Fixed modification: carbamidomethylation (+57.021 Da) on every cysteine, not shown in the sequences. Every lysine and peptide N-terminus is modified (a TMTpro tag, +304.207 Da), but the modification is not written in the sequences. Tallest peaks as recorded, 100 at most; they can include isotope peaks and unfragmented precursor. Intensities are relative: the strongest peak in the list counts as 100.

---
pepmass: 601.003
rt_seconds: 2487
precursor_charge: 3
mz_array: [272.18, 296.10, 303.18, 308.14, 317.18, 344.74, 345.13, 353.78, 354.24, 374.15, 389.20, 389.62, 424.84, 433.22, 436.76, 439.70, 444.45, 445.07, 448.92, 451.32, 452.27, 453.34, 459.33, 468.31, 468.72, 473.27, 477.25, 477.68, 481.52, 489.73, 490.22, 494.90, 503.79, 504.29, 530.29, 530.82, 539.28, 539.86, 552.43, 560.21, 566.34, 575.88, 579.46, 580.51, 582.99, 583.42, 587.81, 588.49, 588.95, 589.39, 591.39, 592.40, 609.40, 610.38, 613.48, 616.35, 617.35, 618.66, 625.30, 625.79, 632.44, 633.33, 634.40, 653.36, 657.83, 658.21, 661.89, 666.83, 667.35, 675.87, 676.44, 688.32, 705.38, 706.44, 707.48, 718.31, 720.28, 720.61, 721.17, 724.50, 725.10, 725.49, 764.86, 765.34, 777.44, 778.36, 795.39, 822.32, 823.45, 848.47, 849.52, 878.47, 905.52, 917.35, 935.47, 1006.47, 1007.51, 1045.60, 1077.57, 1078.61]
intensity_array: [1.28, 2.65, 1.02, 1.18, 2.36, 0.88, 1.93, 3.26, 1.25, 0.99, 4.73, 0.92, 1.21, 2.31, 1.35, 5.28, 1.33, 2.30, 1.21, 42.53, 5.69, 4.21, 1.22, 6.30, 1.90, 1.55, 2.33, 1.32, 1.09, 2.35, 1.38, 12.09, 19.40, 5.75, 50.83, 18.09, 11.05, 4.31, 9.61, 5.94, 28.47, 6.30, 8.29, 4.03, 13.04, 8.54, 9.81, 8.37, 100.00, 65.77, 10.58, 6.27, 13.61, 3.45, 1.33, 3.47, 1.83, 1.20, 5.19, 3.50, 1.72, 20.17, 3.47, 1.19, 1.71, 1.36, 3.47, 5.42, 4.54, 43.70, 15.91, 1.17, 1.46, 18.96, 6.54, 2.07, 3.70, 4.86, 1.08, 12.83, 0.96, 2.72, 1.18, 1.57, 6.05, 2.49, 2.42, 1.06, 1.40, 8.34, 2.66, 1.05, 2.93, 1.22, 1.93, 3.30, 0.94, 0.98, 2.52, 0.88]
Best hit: QTVSQGTADGTK (confident)
Molecular formula: C63[13C]14H131N17[15N]4O27
Matched intensity: 42%
Bond coverage: 8 of 11
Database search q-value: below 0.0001
Protein: Collagen alpha 1(I) chain (KY5_5320c, A0A291QFK4)
Organism: Streptomyces formicae
Neutral mass: 1799.987 Da
Assignments:
530.29,b8-18(2+)
675.87,b11(2+)
451.32,y1
633.33,b3
503.79,b7(2+)
706.44,y4-18
609.40,y3
724.50,y4
494.90,b7-18(2+)
539.28,b8(2+)
591.39,y3-18
587.81,b9-18(2+)
552.43,y2
848.47,b5
777.44,y5-18
452.27,y1 isotope
610.38,y3 isotope
1006.47,b7
905.52,b6
849.52,b5 isotope
1077.57,b8
778.36,y5-18 isotope
795.39,y5
477.25,y7(2+)
1007.51,b7 isotope
1078.61,b8 isotope

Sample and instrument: Source species: Streptomyces formicae. The proteins were cleaved with trypsin. Fragmentation: CID; instrument: Orbitrap Eclipse. Fragment masses are of low resolution, good to about 0.5 m/z.